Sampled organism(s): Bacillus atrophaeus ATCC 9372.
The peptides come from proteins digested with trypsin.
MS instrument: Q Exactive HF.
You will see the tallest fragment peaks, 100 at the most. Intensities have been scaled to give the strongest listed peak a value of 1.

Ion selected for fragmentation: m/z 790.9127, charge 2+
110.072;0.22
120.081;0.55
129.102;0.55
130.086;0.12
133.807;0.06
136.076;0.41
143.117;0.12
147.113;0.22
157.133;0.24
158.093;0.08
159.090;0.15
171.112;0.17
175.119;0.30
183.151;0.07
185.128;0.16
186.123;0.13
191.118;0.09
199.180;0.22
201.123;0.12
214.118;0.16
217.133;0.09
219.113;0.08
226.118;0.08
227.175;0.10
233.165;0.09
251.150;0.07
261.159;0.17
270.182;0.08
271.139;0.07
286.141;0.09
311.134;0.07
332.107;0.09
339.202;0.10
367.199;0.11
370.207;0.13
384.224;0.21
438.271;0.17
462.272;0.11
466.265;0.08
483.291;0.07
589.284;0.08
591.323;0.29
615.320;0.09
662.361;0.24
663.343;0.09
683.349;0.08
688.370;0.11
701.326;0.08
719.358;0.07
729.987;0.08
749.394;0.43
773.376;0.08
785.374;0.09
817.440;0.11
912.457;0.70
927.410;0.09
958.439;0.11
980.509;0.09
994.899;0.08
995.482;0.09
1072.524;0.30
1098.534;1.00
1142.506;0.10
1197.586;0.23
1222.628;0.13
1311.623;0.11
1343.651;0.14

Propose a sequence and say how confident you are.
LGVNVWYSAPTAFR
P(correct): 99%

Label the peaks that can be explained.
120.081 [F immonium], 136.076 [Y immonium], 143.117 [a2], 158.093 [y1-NH3], 159.090 [W immonium], 171.112 [b2], 175.119 [y1], 186.123 [int. VN-CO], 191.118 [int. AF-CO], 214.118 [int. VN], 219.113 [int. AF], 270.182 [b3], 271.139 [int. GVN], 367.199 [b4-NH3], 370.207 [int. GVNV], 384.224 [b4], 466.265 [b5-NH3], 483.291 [b5], 591.323 [y5], 662.361 [y6], 749.394 [y7], 912.457 [y8], 1098.534 [y9]

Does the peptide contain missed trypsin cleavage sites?
The peptide contains none.

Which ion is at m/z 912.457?
m/z 912.457: y8, the last 8 residues (YSAPTAFR), charge 1+.